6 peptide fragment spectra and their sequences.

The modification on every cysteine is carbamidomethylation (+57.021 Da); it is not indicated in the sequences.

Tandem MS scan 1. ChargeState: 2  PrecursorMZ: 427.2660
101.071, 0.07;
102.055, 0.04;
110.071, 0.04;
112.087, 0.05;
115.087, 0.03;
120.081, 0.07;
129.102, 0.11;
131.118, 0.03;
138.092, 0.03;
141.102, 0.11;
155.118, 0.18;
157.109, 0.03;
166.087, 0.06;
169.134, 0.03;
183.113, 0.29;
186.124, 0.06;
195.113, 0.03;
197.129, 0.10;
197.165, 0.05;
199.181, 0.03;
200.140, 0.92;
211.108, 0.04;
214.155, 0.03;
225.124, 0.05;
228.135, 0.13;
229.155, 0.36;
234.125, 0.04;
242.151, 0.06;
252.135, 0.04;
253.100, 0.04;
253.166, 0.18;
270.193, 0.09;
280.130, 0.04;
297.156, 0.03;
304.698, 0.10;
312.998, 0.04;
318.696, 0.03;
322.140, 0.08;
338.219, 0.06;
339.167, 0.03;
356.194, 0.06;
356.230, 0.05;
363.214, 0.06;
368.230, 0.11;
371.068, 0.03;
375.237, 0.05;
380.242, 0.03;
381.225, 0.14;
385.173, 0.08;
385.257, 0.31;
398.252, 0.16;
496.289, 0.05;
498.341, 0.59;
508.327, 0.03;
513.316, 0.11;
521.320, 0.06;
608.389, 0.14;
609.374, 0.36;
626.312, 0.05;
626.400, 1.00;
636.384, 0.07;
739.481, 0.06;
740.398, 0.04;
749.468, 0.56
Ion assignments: y2 (229.155), y3 (385.257), y4 (498.341), y5 (626.400), y6 (739.481), b2 (228.135), b3 (356.194), y3-NH3 (368.230), y5-NH3 (609.374), b2-NH3 (211.108), b3-NH3 (339.167), a2 (200.140), internal LQ-CO (214.155), internal LQ (242.151), internal IR (270.193), internal QIR (398.252), immonium Q (101.071), immonium R-NH3 (112.087)
Proposed peptides:
#1 NLQIRPL [0.95]
Theoretical neutral mass: 852.5181 Da

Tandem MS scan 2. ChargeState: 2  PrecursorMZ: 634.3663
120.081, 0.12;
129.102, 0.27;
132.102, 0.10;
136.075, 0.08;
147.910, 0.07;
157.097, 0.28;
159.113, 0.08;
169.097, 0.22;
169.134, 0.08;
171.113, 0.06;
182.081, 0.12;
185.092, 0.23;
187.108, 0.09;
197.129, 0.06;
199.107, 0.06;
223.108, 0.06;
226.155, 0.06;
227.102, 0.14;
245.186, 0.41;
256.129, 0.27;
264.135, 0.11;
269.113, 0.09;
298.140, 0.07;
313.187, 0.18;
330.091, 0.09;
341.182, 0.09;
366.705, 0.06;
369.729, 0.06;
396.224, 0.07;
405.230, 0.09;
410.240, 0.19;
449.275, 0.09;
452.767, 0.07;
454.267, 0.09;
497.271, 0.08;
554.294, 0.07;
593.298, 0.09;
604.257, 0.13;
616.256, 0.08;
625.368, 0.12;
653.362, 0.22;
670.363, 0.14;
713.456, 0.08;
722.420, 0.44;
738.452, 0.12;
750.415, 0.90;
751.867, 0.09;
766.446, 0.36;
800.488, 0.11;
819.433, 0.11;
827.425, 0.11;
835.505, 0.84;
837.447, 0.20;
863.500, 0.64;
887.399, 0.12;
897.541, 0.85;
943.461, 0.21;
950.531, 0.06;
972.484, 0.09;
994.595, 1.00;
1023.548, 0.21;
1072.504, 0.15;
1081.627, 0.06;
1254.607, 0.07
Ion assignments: y1 (132.102), y2 (245.186), y7 (713.456), y8 (800.488), y9 (897.541), y9^2 (449.275), y10 (994.595), y11 (1081.627), b2 (187.108), b9 (827.425), b11 (1023.548), b2-H2O (169.097), b3-H2O (256.129), a2 (159.113), precursor-H2O^2 (625.368), internal PSK (313.187), internal SGPV (341.182), internal PPSK (410.240), internal PPSKS (497.271), internal PPSKSG (554.294)
Proposed peptides:
#1 VSSPPSKSGPVLL [0.99]
Theoretical neutral mass: 1266.7184 Da

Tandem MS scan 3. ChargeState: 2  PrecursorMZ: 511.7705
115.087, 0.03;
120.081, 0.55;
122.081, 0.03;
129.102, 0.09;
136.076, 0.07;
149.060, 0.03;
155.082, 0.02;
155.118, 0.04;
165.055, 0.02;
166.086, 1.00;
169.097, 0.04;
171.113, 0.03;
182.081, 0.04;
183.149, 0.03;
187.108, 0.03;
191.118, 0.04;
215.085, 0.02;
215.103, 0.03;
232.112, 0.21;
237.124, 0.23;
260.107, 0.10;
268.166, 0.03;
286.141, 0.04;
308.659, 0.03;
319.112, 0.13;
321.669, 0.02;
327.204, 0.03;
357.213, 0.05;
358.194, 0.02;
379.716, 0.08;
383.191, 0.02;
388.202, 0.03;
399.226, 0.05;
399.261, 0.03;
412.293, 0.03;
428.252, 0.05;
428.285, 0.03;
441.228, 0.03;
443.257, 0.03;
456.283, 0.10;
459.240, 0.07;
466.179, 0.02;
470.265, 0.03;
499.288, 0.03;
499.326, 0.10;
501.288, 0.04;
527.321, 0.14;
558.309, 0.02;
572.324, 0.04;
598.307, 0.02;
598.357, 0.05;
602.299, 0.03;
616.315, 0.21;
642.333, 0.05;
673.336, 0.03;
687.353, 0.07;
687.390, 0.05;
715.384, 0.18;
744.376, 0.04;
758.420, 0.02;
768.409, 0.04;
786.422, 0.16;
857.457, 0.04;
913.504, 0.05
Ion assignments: y1 (166.086), y2 (237.124), b2 (260.107), b3 (388.202), b4 (501.288), b5 (616.315), b5^2 (308.659), b6 (715.384), b6^2 (358.194), b7 (786.422), b8 (857.457), b5-H2O (598.307), b7-H2O (768.409), a2 (232.112), a6 (687.390), a7 (758.420), internal VA (171.113), internal DV-CO (187.108), internal DV (215.103), internal DVA (286.141), internal KLD (357.213), internal LDVA (399.226), internal VKLD (456.283), immonium F (120.081)
Proposed peptides:
#1 CVKLDVAAF [0.98]
Theoretical neutral mass: 1021.5267 Da

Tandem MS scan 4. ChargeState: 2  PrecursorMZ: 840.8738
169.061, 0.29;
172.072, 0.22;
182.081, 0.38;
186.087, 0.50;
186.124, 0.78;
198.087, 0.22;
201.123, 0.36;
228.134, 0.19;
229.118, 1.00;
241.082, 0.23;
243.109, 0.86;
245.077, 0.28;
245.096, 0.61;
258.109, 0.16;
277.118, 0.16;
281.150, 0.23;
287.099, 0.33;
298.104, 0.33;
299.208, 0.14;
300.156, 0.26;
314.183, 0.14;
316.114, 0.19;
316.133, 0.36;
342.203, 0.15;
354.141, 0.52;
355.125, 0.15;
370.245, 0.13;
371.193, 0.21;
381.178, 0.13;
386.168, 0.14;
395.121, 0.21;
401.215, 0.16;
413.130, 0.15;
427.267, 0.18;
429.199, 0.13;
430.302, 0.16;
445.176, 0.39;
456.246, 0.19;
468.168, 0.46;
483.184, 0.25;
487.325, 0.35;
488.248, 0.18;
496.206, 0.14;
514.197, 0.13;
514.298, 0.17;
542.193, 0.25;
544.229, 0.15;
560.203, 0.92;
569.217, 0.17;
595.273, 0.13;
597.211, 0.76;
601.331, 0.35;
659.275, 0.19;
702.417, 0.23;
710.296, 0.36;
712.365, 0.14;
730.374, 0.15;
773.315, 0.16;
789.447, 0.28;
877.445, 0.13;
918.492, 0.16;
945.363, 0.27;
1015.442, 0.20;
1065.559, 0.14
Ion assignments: y1 (182.081), y2 (281.150), b2 (229.118), b3 (342.203), b4 (456.246), b9 (1015.442), a2 (201.123)
Proposed peptides:
#1 VEINPM(ox)AEDVNGDVY [0.90]
Theoretical neutral mass: 1679.7349 Da

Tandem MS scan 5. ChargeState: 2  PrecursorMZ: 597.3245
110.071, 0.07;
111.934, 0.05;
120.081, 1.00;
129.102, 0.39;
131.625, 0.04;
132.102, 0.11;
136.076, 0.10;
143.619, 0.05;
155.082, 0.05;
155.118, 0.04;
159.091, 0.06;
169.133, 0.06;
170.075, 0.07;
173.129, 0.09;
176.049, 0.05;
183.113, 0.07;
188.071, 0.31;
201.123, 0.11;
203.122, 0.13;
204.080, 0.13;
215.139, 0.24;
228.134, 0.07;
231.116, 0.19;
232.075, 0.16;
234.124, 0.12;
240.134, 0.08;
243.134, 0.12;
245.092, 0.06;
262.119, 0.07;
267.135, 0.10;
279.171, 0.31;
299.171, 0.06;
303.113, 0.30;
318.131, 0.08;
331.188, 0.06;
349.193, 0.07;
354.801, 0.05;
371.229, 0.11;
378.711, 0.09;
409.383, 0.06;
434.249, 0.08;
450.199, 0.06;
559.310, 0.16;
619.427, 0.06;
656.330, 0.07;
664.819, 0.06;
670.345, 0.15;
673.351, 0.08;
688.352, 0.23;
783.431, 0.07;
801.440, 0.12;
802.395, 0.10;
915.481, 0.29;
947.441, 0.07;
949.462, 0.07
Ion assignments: y1 (132.102), y2 (279.171), b2 (243.134), b3 (371.229), b5 (559.310), b6 (688.352), b7 (801.440), b8 (915.481), b6-H2O (670.345), b7-H2O (783.431), a2 (215.139), internal IN (228.134), internal NF-CO (234.124), internal NF (262.119), internal TSE (318.131), immonium F (120.081)
Proposed peptides:
#1 IEKTSEINFL [0.99]
Theoretical neutral mass: 1192.6340 Da

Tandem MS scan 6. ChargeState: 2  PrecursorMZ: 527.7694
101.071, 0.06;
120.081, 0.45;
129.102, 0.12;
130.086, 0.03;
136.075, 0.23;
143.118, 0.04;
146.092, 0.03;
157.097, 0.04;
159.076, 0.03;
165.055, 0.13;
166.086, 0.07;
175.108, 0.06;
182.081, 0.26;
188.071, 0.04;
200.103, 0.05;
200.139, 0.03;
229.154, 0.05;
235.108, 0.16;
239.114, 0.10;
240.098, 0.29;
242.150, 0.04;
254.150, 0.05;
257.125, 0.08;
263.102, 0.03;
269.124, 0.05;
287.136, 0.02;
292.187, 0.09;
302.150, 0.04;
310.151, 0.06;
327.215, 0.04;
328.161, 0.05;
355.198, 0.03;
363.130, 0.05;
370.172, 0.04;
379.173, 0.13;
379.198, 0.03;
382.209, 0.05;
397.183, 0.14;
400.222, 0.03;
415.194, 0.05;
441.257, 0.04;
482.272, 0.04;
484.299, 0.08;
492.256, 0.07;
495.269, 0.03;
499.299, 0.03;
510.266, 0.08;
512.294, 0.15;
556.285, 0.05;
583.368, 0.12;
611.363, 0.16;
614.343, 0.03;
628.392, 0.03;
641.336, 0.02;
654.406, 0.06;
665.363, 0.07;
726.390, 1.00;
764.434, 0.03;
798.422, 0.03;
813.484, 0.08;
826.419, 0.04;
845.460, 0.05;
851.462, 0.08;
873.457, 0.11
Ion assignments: y1 (182.081), b3 (327.215), b4 (441.257), b5 (512.294), b6 (611.363), b7 (726.390), b8 (873.457), b5-NH3 (495.269), a2 (143.118), a5 (484.299), a6 (583.368), a8 (845.460), internal DF-CO (235.108), internal DF (263.102), immonium F (120.081), immonium Y (136.075)
Proposed peptides:
#1 GLRNAVDFY [0.95]
Theoretical neutral mass: 1053.5243 Da

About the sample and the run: The biological material was derived from Caenorhabditis elegans. Digestion enzyme: chymotrypsin.